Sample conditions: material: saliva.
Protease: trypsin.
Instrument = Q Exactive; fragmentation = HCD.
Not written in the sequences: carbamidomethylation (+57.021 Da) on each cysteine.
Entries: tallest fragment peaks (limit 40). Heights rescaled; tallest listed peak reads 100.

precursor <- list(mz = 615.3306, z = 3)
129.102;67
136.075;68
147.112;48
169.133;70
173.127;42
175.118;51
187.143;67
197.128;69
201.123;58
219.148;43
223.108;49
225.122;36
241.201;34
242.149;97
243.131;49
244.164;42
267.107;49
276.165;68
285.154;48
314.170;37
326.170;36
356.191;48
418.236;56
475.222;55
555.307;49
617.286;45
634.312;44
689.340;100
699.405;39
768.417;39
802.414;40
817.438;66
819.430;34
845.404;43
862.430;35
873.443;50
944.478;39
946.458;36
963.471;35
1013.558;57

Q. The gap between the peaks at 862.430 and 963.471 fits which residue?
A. The gap is 101.041, which matches threonine (T), residue mass 101.048.

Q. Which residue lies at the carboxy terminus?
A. Lysine (K).

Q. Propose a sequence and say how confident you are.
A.
#1 LQLEAVNITDLSENR[+0.9840]K (confidence 0.98)

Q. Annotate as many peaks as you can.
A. 147.112 [y1]; 418.236 [y3]; 634.312 [y5]; 862.430 [y7]; 963.471 [y8]; 242.149 [b2]; 555.307 [b5]; 768.417 [b7]; 129.102 [y1-H2O]; 617.286 [y5-NH3]; 845.404 [y7-NH3]; 946.458 [y8-NH3]; 225.122 [b2-NH3]; 285.154 [AVN internal]; 314.170 [LEA internal]